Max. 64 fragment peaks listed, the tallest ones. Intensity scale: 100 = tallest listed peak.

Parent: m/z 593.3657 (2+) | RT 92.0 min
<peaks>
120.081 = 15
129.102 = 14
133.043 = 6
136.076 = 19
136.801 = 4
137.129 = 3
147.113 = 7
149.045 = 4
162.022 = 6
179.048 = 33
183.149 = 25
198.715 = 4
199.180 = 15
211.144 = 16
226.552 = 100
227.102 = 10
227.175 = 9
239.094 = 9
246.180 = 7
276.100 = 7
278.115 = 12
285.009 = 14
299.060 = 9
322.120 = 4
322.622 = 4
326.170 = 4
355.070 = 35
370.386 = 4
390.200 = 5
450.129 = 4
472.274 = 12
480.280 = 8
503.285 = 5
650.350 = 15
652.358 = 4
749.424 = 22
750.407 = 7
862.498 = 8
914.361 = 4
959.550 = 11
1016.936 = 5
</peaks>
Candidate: LIPLVFLNEK
Reliability: 99%
Other candidates: -
Mods: none | Precursor error: -0.0 ppm | Intensity explained: 26% | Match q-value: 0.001 | Protein match: tRNA(Ile)-lysidine synthase (tilS, A0ABX5QPM4) | Neutral mass: 1184.717 Da
What each peak is:
mz,ion
120.081,imm. F
129.102,y1-18
147.113,y1
199.180,a2
227.175,b2
390.200,y3
480.280,y8^2+
503.285,y4
650.350,y5
749.424,y6
862.498,y7
959.550,y8

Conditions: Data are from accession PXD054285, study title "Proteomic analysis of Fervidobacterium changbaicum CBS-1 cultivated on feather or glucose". Organism: Fervidobacterium changbaicum. The proteins underwent trypsin digestion. Measurements were performed with Orbitrap Exploris 480 as the instrument.